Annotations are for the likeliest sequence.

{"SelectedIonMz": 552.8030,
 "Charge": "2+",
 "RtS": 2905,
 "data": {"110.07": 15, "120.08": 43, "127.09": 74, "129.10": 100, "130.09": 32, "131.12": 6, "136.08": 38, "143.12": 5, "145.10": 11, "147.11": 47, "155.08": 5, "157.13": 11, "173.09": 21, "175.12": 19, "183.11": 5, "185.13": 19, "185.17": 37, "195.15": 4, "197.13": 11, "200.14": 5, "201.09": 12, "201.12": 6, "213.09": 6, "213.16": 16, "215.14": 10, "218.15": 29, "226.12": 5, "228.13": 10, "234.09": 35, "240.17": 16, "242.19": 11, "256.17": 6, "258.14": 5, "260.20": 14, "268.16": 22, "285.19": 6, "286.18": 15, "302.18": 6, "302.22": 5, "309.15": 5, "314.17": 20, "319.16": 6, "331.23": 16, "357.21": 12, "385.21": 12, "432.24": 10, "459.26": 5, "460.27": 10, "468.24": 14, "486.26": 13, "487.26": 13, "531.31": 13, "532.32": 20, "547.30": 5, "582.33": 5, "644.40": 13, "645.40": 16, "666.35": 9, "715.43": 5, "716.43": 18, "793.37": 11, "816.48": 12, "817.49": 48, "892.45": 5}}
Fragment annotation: y1 = 147.11 | y2 = 260.20 | y5 = 547.30 | y7 = 793.37 | y8 = 892.45 | b2 = 213.16 | y1-H2O = 129.10 | y1-NH3 = 130.09 | y2-H2O = 242.19 | y3-H2O = 357.21 | y9-H2O^2+ = 487.26 | b2-H2O = 195.15 | a2 = 185.17
ID: IVVMDATDLK (99%)
Elemental formula: C48H85N11O16S
Calculated monoisotopic mass: 1103.5896 Da
Precursor error: +1.6 ppm
Explained intensity: 29%
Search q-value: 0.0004
Taxon: Phaeodactylum tricornutum
Measured neutral mass: 1103.591 Da

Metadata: The sample under study is from Phaeodactylum tricornutum. Sample conditions: strain: Pt1 CCMP2561; material: cells; time: 7 days. The proteins had been digested by trypsin. Fragmentation by HCD; spectra measured on Q Exactive HF.